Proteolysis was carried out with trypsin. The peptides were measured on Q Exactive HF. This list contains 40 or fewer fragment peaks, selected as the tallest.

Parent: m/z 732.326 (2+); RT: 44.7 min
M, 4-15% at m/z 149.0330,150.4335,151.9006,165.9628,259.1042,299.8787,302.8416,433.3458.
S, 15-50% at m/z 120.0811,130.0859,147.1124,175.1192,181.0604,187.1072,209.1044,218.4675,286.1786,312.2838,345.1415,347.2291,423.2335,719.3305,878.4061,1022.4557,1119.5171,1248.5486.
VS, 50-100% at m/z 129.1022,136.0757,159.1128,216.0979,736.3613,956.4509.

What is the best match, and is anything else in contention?
SQEYGYPTDFTR
Match confidence: very high

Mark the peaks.
- b2, 216.10
- y6, 736.36
- Y immonium, 136.08
- y8, 956.45
- y3, 423.23
- y6-17, 719.33
- b3, 345.14
- y1, 175.12
- F immonium, 120.08
- y9, 1119.52
- y10, 1248.55